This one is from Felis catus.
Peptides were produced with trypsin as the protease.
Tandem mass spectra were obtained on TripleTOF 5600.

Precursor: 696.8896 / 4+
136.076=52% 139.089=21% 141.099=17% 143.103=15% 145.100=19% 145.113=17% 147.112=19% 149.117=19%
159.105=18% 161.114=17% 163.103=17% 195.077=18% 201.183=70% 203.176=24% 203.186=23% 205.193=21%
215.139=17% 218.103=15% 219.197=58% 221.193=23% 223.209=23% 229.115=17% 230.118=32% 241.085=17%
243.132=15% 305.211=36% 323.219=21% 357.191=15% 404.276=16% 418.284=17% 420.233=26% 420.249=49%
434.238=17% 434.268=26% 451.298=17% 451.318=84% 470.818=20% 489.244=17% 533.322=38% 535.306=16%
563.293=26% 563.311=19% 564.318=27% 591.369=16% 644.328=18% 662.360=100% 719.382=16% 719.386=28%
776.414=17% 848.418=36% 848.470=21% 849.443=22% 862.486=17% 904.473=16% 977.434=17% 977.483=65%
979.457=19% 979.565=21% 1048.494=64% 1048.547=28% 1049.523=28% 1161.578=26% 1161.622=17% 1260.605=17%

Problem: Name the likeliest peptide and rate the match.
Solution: (itraq8)-EEVGEEAIVELVENGK(itraq8)K(itraq8), probability 90%

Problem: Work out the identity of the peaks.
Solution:
ion	m/z
tag ion	305.21
y1	451.32
y3^2	470.82
a2	535.31
b2	563.29
b3	662.36
b4	719.39
b5	848.42
b6	977.48
b7	1048.49
b8	1161.58